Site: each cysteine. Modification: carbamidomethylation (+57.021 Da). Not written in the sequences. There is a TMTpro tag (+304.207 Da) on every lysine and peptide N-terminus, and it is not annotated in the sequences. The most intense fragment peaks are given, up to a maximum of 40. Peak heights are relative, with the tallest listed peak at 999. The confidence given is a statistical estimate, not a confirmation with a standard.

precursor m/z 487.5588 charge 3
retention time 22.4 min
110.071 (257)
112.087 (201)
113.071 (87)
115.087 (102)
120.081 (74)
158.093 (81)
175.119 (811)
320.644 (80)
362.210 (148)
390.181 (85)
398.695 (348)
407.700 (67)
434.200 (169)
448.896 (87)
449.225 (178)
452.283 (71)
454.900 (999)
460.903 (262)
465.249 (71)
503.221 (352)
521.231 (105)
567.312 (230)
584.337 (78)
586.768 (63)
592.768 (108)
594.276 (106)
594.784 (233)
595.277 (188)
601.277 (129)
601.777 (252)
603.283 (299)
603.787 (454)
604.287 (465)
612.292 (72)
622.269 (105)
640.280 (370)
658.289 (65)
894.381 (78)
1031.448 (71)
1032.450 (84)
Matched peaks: 175.119 y1 | 434.200 y4 | 452.283 b1 | 567.312 b2 | 362.210 b3^2 | 158.093 y1-NH3 | 503.221 y5-H3PO4 | 640.280 y6-H3PO4 | 320.644 y6-H3PO4^2 | 398.695 y7-H3PO4^2 | 465.249 b5-H3PO4^2 | 594.784 b8-H3PO4^2 | 454.900 prec-H3PO4^3 | 110.071 imm(H) | 112.087 imm(R-NH3) | 120.081 imm(F)
Match: FDRHS(+79.97)GSDR, firm, 99%
Mods: phosphorylation on S5
Theoretical neutral mass: 1459.6530 Da
Cleavages seen: 5 of 8
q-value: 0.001
Precursor neutral mass: 1459.655 Da
Specificity: one end was not made by the enzyme
Order taken from the database: H4-S5, G6-D8

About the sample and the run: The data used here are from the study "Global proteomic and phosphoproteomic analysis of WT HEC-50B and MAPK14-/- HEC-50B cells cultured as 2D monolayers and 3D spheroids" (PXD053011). The sample was obtained from Homo sapiens. Experimental condition: strain: HEC-50B; material: cells; time: 12 days culture; extract: phosphopeptides (Fe-NTA enrichment); mixed conditions: wild type and MAPK14 knockout, 2D monolayer and 3D spheroid; fraction: 3. Proteins were subjected to digestion with trypsin. Note that the data were acquired on Orbitrap Exploris 480 with HCD fragmentation.